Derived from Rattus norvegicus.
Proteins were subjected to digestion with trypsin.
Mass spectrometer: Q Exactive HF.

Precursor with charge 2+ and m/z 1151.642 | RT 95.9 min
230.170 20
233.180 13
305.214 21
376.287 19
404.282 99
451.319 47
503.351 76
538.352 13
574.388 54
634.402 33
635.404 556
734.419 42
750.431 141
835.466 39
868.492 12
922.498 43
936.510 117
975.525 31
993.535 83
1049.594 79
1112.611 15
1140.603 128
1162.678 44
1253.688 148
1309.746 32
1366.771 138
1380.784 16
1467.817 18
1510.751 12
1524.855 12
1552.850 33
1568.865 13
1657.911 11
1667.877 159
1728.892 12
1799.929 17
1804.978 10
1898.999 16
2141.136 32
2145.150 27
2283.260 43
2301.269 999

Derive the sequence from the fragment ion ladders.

With m/z 1151.642 and charge 2+, the precursor has a neutral mass of 2301.269 Da.

Start at 19.018 (water plus a proton) and follow the y series from the C-terminus:
y1 451.319: +432.301 = K(+304.21)
y2 538.352: +87.033 = S
y3 635.404: +97.052 = P
y4 750.431: +115.027 = D
y5 936.510: +186.079 = W
y6 1049.594: +113.084 = L/I
y7 1162.678: +113.084 = L/I
y8 1309.746: +147.068 = F
y9 1380.784: +71.038 = A
y10 1467.817: +87.033 = S
y11 1568.865: +101.048 = T
y12 1728.892: +160.027 = C(+57.02)
y13 1799.929: +71.037 = A
y14 1898.999: +99.070 = V
From the end of the y ladder to the whole peptide (MH+): 403.28 = V with the terminal +304.21

From the N-terminus, the b series, with one proton (1.007) as its origin:
b1 404.282: +403.275 = V with the terminal +304.21
b2 503.351: +99.069 = V
b3 574.388: +71.037 = A
b4 734.419: +160.031 = C(+57.02)
b5 835.466: +101.047 = T
b6 922.498: +87.032 = S
b7 993.535: +71.037 = A
b8 1140.603: +147.068 = F
b9 1253.688: +113.085 = L/I
b10 1366.771: +113.083 = L/I
b11 1552.850: +186.079 = W
b12 1667.877: +115.027 = D
MH+ minus water minus the last b ion: 616.39 = unidentified residues

Match: (+304.21)-VVAC(+57.02)TSAFLLWDPSK(+304.21), calculated mass 2301.269 Da. Telling L from I takes more than these masses.

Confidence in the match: 99%
Fragment assignments: y1 = 451.319, y2 = 538.352, y3 = 635.404, y4 = 750.431, y5 = 936.510, y6 = 1049.594, y7 = 1162.678, y8 = 1309.746, y9 = 1380.784, y10 = 1467.817, y11 = 1568.865, y12 = 1728.892, y13 = 1799.929, y14 = 1898.999, b1 = 404.282, b2 = 503.351, b3 = 574.388, b4 = 734.419, b5 = 835.466, b6 = 922.498, b7 = 993.535, b8 = 1140.603, b9 = 1253.688, b10 = 1366.771, b11 = 1552.850, b12 = 1667.877, b7-H2O = 975.525, a1 = 376.287, a8 = 1112.611, a11 = 1524.855, whole tag = 305.214